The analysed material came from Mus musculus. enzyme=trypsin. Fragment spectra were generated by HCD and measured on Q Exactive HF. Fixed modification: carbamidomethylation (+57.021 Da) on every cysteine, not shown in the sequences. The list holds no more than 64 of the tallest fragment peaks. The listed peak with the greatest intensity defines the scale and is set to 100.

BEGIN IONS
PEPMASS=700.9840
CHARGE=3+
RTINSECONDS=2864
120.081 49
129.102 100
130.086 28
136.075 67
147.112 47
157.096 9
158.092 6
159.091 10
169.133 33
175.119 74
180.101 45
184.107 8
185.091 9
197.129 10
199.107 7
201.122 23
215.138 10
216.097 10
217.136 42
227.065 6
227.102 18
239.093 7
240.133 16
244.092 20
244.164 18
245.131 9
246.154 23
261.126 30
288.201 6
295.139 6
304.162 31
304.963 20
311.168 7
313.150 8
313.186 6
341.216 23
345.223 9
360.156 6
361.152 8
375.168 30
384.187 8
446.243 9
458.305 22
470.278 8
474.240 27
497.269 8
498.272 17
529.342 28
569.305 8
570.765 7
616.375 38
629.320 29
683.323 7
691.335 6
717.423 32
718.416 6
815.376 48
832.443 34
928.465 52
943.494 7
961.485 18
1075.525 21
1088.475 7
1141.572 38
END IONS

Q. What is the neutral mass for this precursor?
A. 2099.930 Da, the result of (m/z minus 1.00728) times 3.

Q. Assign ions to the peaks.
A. 175.119 = y1, 136.075 = Y immonium, 217.136 = a2, 616.375 = y6, 832.443 = y8, 717.423 = y7, 529.342 = y5, 246.154 = y2, 458.305 = y4, 1075.525 = y10, 961.485 = y9, 345.223 = y3, 245.131 = b2, 360.156 = b3, 158.092 = y1-NH3

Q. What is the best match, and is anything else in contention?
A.
1. IMDSSQNSYNEDTSALVAR | 0.99

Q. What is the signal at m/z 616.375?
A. m/z 616.375 is due to y6, that is, the last 6 residues (SALVAR), charge 1+.

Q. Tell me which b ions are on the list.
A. b2 and b3.

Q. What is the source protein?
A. DNA replication complex GINS protein PSF3 (Gins3, Q9CY94), residues 149 to 167.